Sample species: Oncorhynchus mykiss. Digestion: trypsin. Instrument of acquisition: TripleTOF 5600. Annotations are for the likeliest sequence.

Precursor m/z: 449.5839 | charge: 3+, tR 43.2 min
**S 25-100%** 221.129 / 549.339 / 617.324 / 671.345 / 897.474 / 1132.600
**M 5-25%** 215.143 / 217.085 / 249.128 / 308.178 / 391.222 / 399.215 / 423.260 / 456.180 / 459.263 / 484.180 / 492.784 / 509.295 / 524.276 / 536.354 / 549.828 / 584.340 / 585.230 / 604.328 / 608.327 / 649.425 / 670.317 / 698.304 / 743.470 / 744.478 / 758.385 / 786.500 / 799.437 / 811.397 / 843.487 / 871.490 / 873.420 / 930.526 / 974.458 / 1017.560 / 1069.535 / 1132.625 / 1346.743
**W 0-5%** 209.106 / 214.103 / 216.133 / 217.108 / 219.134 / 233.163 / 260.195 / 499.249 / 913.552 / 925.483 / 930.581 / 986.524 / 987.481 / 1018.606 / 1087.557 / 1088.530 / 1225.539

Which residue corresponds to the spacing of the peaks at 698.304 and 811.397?
Measured gap 113.093 versus residue mass 113.084: a match to leucine or isoleucine (L/I).

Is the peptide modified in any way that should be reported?
None.

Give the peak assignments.
  260.20 y2+
  423.26 y3+
  536.35 y4+
  649.43 y5+
  786.50 y6+
  930.53 y8+
  1017.56 y9+
  509.30 y9++
  1132.60 y10+
  617.32 y11++
  698.30 b7+
  811.40 b8+
  1087.56 b10+
  608.33 y11-H2O++
  1069.54 b10-H2O+
  670.32 a7+

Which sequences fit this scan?
ITDSSGHILYLK (99%)

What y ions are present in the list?
y2, y3, y4, y5, y6, y8, y9, y10 and y11.

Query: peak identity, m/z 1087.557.
Peak at m/z 1087.557, assigned b10+: the first 10 residues (ITDSSGHILY), charge 1+.

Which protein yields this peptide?
GOLD domain-containing protein (LOC110529272, A0A8C7M4S8), residues 69 to 80; number of other genes with the same peptide: 1.

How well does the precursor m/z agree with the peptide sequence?
Error +4.2 ppm vs. calculated m/z 449.5820.